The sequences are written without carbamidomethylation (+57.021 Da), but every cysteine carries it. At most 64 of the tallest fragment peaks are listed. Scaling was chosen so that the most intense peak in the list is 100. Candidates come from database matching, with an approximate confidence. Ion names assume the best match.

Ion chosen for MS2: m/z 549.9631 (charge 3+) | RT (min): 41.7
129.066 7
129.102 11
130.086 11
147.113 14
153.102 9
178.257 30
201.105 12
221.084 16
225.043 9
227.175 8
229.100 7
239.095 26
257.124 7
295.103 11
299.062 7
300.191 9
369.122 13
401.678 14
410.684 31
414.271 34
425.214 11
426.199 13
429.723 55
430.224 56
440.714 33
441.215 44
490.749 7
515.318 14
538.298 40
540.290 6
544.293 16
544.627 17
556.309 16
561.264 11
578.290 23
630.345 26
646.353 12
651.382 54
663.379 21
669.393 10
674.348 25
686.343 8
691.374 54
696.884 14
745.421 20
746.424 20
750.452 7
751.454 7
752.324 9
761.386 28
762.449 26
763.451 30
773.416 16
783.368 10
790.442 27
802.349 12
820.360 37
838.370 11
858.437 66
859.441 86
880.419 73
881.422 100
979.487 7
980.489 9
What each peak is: no assignments
Ranking: none found
Precursor neutral mass: 1646.867 Da

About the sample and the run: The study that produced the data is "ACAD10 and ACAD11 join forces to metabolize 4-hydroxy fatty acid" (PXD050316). This sample is of Homo sapiens origin. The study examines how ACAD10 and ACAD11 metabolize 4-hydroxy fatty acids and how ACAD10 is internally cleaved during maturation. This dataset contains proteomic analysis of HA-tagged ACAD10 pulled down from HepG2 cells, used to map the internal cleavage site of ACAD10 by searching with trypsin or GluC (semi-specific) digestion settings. The digest was prepared with trypsin. Mass spectrometer: Orbitrap Fusion Lumos. Fragmentation method: HCD.